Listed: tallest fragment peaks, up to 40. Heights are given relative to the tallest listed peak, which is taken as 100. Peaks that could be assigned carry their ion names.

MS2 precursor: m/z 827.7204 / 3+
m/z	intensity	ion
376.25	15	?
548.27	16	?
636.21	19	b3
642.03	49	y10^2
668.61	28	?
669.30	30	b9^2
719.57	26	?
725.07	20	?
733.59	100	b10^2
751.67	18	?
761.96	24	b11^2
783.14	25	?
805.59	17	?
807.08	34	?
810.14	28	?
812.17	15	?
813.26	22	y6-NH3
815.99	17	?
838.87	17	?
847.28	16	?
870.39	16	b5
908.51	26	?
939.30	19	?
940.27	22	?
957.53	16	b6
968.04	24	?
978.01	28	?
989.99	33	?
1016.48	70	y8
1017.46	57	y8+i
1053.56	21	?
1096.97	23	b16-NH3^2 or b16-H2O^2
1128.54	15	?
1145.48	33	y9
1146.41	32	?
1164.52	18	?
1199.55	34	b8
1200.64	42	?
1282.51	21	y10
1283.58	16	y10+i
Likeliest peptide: (+229.16)-FMQFSSLEHEGEYYMTPR
Estimated probability: 0.90
Modified residues: a TMT 6/10/11-plex tag on the N-terminus; Molecular formula: C109[13C]4H162N25[15N]O33S2; Calculated monoisotopic mass: 2480.1344 Da; Precursor error: +2.0 ppm; Cleavages seen: 7 of 17; Taxon: Homo sapiens; Measured neutral mass: 2480.139 Da; Residues the ladder does not order: F1-Q3, F4-S5, L7-E8, E12-R18

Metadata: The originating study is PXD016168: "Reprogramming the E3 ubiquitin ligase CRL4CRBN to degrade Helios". Organism of origin: Homo sapiens. Conditions of this sample: run type: fraction series; strain: Jurkat; material: cells; health: T-cell acute lymphoblastic leukemia cell line; time: 4 hours; tmt channels: vehicle (DMSO) x3, ALV1 1 µM, ALV2 1 µM; fraction: 3. The sample was digested using trypsin. The measurements used Orbitrap Fusion Lumos as the mass spectrometer and CID for fragmentation. Fragments were measured at unit resolution, so match them within 0.5 m/z.